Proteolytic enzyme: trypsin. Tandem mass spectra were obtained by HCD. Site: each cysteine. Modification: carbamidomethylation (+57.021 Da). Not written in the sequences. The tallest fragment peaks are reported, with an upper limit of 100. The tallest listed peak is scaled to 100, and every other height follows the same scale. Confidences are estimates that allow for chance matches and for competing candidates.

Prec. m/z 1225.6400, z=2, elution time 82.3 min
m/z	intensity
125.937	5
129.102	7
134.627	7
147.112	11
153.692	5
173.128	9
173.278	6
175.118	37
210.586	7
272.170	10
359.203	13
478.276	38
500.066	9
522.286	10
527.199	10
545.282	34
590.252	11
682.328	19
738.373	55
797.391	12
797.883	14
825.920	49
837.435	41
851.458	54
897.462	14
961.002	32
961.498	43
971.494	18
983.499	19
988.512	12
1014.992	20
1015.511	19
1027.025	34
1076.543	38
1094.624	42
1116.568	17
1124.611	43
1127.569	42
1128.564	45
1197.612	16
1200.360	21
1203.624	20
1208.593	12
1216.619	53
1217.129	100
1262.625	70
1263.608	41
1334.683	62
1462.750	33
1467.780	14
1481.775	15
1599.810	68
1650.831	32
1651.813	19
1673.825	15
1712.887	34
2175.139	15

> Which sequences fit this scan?
  TVVTEHALHQHTISTLHWSPR (very strong)

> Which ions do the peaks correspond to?
a2 at 173.128, y1 at 175.118, y2 at 272.170, y3 at 359.203, y4 at 545.282, y5 at 682.328, b7 at 738.373, b8 at 851.458, y16 2+ at 961.002, y16 2+ M+1 at 961.498, y8 at 983.499, b9 at 988.512, b10 at 1116.568, y10 at 1197.612, precursor-H2O 2+ at 1216.619, precursor-NH3 2+ at 1217.129, y11 at 1334.683, y12 at 1462.750, b13 at 1467.780, y13 at 1599.810, y14 at 1712.887

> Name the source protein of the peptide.
Gem-associated protein 5 (GEMIN5, Q8TEQ6), residues 100 to 120.